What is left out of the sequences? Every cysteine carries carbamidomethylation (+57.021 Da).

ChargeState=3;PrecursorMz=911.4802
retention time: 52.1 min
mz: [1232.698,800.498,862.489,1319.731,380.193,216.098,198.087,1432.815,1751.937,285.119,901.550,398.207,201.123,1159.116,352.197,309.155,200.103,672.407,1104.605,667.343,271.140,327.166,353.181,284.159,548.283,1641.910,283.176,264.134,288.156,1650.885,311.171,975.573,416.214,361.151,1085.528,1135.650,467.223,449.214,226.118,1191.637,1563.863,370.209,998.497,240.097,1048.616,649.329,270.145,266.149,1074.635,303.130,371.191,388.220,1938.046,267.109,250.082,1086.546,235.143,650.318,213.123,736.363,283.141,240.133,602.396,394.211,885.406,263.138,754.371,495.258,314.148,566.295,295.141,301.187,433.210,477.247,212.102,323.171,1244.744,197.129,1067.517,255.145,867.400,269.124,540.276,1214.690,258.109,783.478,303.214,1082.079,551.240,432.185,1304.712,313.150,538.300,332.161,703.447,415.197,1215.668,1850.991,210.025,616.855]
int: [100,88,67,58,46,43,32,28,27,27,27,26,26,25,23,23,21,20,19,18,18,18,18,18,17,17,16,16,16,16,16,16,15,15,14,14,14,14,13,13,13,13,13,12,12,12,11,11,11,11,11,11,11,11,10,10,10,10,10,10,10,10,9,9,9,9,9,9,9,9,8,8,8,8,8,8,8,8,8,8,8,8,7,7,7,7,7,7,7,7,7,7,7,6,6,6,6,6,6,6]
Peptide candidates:
#1 GASLSPGPGASVTSMLSPSFTPTSVIRK [high]
Calculated monoisotopic mass: 2731.4215 Da | Mass error: -1.0 ppm | Bond coverage: 19 of 27 | Neutral mass: 2731.419 Da | Order taken from the database: G1-S3, L4-S5, P6-G7, G9-A10, S24-I26, R27-K28
Fragment annotation:
198.09  b3-H2O
201.12  SL internal
212.10  GPG internal
216.10  b3
226.12  PGA internal
270.15  SLS-H2O internal
283.14  GPGA internal
288.16  SLS internal
303.21  y2
309.16  PGPG internal
311.17  b4-H2O
313.15  PGAS internal
332.16  SML internal
380.19  PGPGA internal
388.22  a5
398.21  b5-H2O
416.21  b5
433.21  TSML internal
467.22  PGPGAS internal
495.26  b6-H2O
602.40  y5
616.86  y11 2+
649.33  b8-H2O
667.34  b8
703.45  y6
783.48  y7-NH3
800.50  y7
901.55  y8
1048.62  y9
1082.08  y21 2+
1135.65  y10
1159.12  y23 2+
1214.69  y11-H2O
1215.67  y11-NH3
1232.70  y11
1319.73  y12
1432.82  y13
1563.86  y14
1650.89  y15
1751.94  y16
1850.99  y17
1938.05  y18

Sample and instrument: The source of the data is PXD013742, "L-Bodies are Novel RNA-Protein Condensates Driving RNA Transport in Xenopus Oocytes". Organism: Xenopus laevis. Experimental condition: material: oocyte lysate, cross-linked, size-exclusion void-volume fractions; time: stage II oocyte. The proteins had been digested by trypsin. The experiment used Q Exactive as its mass spectrometer.